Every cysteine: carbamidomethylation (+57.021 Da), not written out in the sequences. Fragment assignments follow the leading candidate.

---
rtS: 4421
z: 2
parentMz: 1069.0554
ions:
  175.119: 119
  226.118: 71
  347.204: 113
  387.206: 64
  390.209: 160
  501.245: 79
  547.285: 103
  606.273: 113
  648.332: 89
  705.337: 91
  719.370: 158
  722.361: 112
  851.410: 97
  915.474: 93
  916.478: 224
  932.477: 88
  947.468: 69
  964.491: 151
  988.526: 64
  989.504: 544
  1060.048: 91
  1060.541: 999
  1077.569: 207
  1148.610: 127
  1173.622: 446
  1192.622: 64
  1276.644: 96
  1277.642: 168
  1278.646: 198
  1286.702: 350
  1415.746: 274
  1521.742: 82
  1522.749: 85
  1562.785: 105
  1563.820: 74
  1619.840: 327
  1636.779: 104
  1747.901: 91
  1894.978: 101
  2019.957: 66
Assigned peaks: 1060.541 -> y11 | 989.504 -> y10 | 1173.622 -> y12 | 1286.702 -> y13 | 1619.840 -> y16 | 1415.746 -> y14 | 1077.569 -> b9 | 719.370 -> y7 | 964.491 -> b8 | 1148.610 -> b10 | 175.119 -> y1 | 347.204 -> y3 | 722.361 -> b6 | 547.285 -> y5 | 1894.978 -> y18 | 851.410 -> b7 | 705.337 -> b6-NH3 | 1747.901 -> y17 | 1060.048 -> precursor-H2O(2+) | 648.332 -> y6 | 932.477 -> y9 | 501.245 -> b4-NH3 | 226.118 -> b2-NH3 | 947.468 -> b8-NH3
Best match: KNFQGFELIAGNVATAEATR
Reliability: high
Formula: C94H149N27O30
Calculated mass: 2136.0964 Da
Explained intensity: 74%
Backbone bonds with an ion: 14 of 19
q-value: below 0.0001
Source protein: Inosine-5'-monophosphate dehydrogenase (guaB, Q1D5W4)
Precursor neutral mass: 2136.096 Da
Stretches of unproven order: K1-N2, G5-F6, N12-V13, A16-E17, A18-T19

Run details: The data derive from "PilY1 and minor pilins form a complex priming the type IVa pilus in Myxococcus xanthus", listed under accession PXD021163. Source organism: Myxococcus xanthus DK 1622. The sample: strain: DK1622 derivative. Protease: trypsin. MS/MS acquired on Q Exactive.